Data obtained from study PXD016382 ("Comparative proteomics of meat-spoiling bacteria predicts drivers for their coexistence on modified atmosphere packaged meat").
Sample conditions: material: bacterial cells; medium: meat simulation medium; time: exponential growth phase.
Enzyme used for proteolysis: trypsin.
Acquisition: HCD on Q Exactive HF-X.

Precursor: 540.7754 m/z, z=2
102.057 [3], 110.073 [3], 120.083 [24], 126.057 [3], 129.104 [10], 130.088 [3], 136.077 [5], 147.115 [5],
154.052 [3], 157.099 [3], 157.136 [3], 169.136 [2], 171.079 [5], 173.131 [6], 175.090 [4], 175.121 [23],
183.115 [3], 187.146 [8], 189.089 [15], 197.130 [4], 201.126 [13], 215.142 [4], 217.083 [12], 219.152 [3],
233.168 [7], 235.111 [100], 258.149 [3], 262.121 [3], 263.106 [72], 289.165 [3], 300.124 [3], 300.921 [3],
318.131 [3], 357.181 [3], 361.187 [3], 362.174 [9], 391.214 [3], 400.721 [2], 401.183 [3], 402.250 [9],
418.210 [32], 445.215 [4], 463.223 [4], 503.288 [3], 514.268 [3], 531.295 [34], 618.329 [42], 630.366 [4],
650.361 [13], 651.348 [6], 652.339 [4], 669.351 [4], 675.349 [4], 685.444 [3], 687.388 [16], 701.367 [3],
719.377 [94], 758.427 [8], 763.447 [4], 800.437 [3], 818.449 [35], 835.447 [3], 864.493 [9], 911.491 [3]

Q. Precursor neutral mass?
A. The value is 1079.536 Da, the product of (m/z − 1.00728) and 2.

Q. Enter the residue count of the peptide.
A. Peptide length = 10 residues.

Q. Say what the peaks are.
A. 175.12: y1, 361.19: y3, 418.21: y4, 531.30: y5, 618.33: y6, 719.38: y7, 818.45: y8, 263.11: b2, 362.17: b3, 463.22: b4, 401.18: y4-NH3, 514.27: y5-NH3, 701.37: y7-H2O, 800.44: y8-H2O, 400.72: y8-H2O²⁺, 445.22: b4-H2O, 235.11: a2, 171.08: int(TS-H2O), 173.13: int(VT-CO), 183.12: int(VT-H2O), 189.09: int(TS), 201.13: int(VT), 258.15: int(SLG), 357.18: int(LGAD), 120.08: immonium F

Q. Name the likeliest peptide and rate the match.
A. DFVTSLGADR [99%]